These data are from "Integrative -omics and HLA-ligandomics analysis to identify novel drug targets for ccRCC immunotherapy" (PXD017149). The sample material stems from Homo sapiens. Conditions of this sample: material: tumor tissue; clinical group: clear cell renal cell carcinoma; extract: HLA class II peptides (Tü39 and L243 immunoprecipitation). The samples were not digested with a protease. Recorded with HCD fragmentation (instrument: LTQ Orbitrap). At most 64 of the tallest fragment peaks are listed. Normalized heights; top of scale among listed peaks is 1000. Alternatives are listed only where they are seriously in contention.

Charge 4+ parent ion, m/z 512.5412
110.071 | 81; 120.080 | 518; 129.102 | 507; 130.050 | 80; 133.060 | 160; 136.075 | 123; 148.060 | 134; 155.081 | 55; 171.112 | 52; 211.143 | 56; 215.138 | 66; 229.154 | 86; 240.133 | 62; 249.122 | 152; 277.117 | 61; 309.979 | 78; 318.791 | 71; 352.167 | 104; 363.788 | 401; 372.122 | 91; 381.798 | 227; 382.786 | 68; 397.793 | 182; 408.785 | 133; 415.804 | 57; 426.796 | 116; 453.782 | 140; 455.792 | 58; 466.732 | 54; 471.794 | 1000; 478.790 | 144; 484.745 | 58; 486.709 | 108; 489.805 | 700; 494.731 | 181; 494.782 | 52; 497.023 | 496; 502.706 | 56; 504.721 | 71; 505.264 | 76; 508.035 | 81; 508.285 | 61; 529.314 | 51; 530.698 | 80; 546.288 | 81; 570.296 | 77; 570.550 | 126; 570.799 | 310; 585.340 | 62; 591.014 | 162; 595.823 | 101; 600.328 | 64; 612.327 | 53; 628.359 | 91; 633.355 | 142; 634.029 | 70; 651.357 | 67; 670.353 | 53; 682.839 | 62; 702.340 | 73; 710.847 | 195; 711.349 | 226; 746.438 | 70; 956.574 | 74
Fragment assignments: F immonium at 120.080 | y1-H2O at 130.050 | y1 at 148.060 | a2 at 249.122 | b2 at 277.117 | y9^2+ at 478.790 | y5 at 505.264 | parent-H2O^4+ at 508.035 | parent-NH3^4+ at 508.285 | y10^2+ at 529.314 | b9^2+ at 546.288 | y16^3+ at 591.014 | y6 at 633.355 | b17^3+ at 634.029 | b11^2+ at 651.357 | y7 at 746.438 | y9 at 956.574
Proposed peptide: FEKSKEQLTPLIKKAGTE
Conf.: high
Modifications: none; Elemental formula: C92H155N23O29; Mass error: -0.2 ppm; Cleavages seen: 7 of 17; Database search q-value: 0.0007; Protein: Apolipoprotein A-II (APOA2, P02652); Location: 65-82; Neutral mass: 2046.136 Da; Residues the ladder does not order: F1-E2, K3-L8, P10-L11, K14-T17